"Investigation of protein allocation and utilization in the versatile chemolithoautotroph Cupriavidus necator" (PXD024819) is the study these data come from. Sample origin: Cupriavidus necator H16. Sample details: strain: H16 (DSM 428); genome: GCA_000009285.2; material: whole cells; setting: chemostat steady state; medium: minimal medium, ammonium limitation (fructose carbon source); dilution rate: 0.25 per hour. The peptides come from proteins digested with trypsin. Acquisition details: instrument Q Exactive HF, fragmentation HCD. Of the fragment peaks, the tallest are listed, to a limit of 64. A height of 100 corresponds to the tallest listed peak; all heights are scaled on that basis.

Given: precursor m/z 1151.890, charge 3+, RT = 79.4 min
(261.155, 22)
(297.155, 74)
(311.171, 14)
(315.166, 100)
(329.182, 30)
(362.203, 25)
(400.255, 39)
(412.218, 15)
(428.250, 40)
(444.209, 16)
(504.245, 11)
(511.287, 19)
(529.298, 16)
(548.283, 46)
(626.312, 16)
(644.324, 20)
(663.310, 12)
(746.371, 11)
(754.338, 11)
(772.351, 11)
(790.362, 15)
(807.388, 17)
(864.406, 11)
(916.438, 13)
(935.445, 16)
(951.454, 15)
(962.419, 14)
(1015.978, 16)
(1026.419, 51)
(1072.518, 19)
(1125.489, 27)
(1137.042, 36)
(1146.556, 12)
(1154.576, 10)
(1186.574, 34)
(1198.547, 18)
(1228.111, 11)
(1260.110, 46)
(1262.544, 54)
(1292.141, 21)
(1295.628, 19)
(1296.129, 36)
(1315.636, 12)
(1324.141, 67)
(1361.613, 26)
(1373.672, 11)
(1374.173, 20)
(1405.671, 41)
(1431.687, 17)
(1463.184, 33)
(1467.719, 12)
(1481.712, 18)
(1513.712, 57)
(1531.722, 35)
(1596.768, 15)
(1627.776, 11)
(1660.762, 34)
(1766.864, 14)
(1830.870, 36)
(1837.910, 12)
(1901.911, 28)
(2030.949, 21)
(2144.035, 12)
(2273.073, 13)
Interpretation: VTNLTDYGAFVEIEAGIEGLVHVSEM(+15.99)DWTNK
ID confidence: 99%
Elemental formula: C153H233N37O52S; From protein: 30S ribosomal protein S1 (rpsA, Q0KDH6); Protein positions: 289-319; Order taken from the database: V1-N3, G16-I17, G19-L20, S24-M26, N30-K31
Interpreted peaks: {"y2+": 261.155, "b3-H2O+": 297.155, "internal TNL-H2O": 311.171, "b3+": 315.166, "internal TNL": 329.182, "y3+": 362.203, "a4+": 400.255, "b4+": 428.250, "internal NLTD": 444.209, "b5-H2O+": 511.287, "b5+": 529.298, "y4+": 548.283, "b6-H2O+": 626.312, "b6+": 644.324, "y5+": 663.310, "b7-NH3+": 790.362, "b7+": 807.388, "b8+": 864.406, "b9+": 935.445, "y17++": 951.454, "y8-CH4SO+": 962.419, "y18++": 1015.978, "y8+": 1026.419, "y19++": 1072.518, "y9+": 1125.489, "y20++": 1137.042, "y21-CH4SO++": 1154.576, "y21++": 1186.574, "y10-CH4SO+": 1198.547, "y22-CH4SO++": 1228.111, "y22++": 1260.110, "y10+": 1262.544, "y24-CH4SO++": 1292.141, "y23++": 1295.628, "y23++ iso1": 1296.129, "y24-NH3++": 1315.636, "y24++": 1324.141, "y11+": 1361.613, "y25-CH4SO++": 1373.672, "y25-CH4SO++ iso1": 1374.173, "y25++": 1405.671, "y26++": 1463.184, "y13-CH4SO+": 1467.719, "y27-CH4SO++": 1481.712, "y27++": 1513.712, "y13+": 1531.722, "y14-CH4SO+": 1596.768, "y14+": 1660.762, "y16-CH4SO+": 1766.864, "y16+": 1830.870, "y17-CH4SO+": 1837.910, "y17+": 1901.911, "y18+": 2030.949, "y19+": 2144.035, "y20+": 2273.073}